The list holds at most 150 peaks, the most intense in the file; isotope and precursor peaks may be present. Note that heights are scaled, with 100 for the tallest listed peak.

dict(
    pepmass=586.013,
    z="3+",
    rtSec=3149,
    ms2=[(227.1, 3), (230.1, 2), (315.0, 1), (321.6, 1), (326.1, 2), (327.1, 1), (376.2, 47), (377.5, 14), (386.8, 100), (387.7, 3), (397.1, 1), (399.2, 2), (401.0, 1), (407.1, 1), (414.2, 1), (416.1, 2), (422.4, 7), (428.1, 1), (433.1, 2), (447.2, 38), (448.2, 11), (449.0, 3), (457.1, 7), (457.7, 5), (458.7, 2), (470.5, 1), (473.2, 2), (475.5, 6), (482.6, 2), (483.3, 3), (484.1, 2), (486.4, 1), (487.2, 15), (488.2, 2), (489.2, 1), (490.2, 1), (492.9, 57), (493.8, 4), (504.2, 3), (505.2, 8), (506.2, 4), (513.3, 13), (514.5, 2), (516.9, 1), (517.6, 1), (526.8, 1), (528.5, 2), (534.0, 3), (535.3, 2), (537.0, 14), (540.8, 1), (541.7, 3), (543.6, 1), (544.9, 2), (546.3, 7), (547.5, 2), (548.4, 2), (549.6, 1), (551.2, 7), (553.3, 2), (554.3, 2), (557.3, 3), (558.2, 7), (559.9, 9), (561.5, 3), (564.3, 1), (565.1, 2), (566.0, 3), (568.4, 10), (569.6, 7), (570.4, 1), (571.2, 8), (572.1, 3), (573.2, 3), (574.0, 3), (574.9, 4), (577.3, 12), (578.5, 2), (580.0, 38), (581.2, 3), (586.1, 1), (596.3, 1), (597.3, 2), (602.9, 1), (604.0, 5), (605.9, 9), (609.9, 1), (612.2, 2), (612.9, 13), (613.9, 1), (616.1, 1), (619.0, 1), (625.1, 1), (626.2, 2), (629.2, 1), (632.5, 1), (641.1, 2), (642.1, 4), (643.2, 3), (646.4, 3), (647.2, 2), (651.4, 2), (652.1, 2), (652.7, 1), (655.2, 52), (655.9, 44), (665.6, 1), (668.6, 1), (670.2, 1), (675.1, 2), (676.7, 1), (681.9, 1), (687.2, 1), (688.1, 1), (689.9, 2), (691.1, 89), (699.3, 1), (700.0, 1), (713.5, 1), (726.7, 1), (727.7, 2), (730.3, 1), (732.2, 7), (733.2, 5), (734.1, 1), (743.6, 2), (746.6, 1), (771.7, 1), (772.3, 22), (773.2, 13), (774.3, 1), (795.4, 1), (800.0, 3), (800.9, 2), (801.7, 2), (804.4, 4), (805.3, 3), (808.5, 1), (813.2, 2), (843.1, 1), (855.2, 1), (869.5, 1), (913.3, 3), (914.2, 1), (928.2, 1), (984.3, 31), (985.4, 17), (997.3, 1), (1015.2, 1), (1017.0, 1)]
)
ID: (tmt)-VSAVPTEAPEVAK(tmt)
ID confidence: confident, 99%
Elemental formula: C73[13C]8H136N16[15N]2O24 | Theoretical neutral mass: 1755.0184 Da | Share of listed intensity explained: 60% | Bonds covered: 6 of 12 | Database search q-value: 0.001 | Residues the ladder does not order: V1-A3, V4-P5, T6-A8, P9-E10
Fragment matches: 376.2: y1, 386.8: y5^2+, 447.2: y2, 448.2: y2 iso1, 487.2: b3, 488.2: b3 iso1, 492.9: b8^2+, 537.0: y8^2+, 546.3: y3, 577.3: y9-NH3^2+ or y9-H2O^2+, 580.0: precursor-H2O^3+, 605.9: b10^2+, 655.2: b11^2+, 691.1: b12^2+, 772.3: y5, 773.2: y5 iso1, 984.3: b8, 985.4: b8 iso1

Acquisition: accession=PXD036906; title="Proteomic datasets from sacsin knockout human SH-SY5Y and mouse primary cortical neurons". The sample analysed here came from Mus musculus. Digestion was done with trypsin. Fragmentation method: CID. Fragments were measured at unit resolution, so match them within 0.5 m/z.